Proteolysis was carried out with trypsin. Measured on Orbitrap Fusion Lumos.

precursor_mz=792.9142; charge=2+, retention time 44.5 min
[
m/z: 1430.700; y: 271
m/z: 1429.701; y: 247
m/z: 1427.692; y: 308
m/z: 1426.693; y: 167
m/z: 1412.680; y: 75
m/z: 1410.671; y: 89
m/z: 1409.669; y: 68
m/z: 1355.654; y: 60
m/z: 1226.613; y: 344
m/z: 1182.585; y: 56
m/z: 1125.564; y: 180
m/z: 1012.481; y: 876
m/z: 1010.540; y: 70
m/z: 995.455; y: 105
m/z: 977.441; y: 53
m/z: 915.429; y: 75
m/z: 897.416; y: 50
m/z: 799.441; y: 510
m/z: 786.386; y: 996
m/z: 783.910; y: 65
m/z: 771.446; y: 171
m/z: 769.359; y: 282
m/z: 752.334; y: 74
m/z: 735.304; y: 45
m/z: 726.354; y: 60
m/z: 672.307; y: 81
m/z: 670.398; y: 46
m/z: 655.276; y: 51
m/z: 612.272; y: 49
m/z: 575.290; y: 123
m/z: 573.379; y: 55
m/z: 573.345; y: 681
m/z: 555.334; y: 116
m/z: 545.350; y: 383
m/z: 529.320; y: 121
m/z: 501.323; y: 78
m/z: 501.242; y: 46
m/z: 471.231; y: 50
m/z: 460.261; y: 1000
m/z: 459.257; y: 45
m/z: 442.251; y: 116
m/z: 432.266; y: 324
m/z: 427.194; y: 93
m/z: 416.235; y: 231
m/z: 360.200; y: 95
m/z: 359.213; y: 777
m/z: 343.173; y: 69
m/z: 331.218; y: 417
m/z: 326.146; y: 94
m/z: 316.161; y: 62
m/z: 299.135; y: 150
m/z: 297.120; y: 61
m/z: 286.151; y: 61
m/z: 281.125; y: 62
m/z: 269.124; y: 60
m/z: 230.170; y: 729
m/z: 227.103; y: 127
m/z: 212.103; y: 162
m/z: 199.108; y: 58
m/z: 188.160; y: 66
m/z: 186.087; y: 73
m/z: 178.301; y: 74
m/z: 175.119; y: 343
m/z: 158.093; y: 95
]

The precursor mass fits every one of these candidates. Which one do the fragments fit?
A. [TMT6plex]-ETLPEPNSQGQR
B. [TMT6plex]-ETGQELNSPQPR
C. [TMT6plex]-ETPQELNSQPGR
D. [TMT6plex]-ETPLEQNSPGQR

Answer: A, [TMT6plex]-ETLPEPNSQGQR.

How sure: 0.99
Peaks accounted for: 158.093 y1-17, 175.119 y1, 186.087 int QG, 199.108 int PE-28, 212.103 int PN, 227.103 int PE, 230.170 intact tag, 281.125 int PNS-18, 286.151 y2-17, 299.135 int PNS, 331.218 a1, 343.173 y3-17, 359.213 b1, 360.200 y3, 427.194 int PNSQ, 432.266 a2, 442.251 b2-18, 460.261 b2, 471.231 y4-17, 545.350 a3, 555.334 b3-18, 573.345 b3, 575.290 y5, 612.272 int PNSQGQ, 670.398 b4, 672.307 y6-17, 769.359 y7-17, 771.446 a5, 783.910 p-18^2, 786.386 y7, 799.441 b5, 897.416 y8-18, 915.429 y8, 995.455 y9-17, 1010.540 b7, 1012.481 y9, 1125.564 y10, 1226.613 y11